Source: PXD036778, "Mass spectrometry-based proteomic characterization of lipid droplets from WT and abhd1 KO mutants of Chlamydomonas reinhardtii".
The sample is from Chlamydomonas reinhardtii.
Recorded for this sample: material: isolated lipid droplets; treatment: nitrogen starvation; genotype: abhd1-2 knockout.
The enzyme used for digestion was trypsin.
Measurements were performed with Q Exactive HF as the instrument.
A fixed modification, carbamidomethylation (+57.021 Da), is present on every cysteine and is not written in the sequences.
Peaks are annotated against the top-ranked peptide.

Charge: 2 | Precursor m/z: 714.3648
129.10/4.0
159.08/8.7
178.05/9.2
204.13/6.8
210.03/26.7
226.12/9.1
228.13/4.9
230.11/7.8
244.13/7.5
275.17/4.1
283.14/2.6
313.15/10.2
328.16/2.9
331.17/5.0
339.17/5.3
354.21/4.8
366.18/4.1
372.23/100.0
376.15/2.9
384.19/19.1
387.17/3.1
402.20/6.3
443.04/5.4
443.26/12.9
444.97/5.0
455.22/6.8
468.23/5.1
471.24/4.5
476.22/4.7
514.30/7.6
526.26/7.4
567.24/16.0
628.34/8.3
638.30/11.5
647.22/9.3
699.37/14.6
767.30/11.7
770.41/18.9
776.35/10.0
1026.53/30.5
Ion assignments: 204.13: y2, 275.17: y3, 372.23: y4, 443.26: y5, 514.30: y6, 628.34: y7, 699.37: y8, 770.41: y9, 1026.53: y12, 159.08: b2, 230.11: b3, 331.17: b4, 402.20: b5, 129.10: y1-H2O, 354.21: y4-H2O, 313.15: b4-H2O, 384.19: b5-H2O, 455.22: b6-H2O, 526.26: b7-H2O, 226.12: PAG internal, 244.13: AAT internal, 328.16: AAAN internal
Putative IDs:
- SAATAAANAANAAPAGK, probability 99%
Modified residues: none
Calculated monoisotopic mass: 1426.7165 Da
Precursor mass error: -1.0 ppm
Explained intensity: 68%
Cleavages seen: 12 of 16
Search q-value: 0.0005
Protein match: Early zygote protein (Class VIII, Q9M5D4)
Location: 152-168
Taxon: Chlamydomonas reinhardtii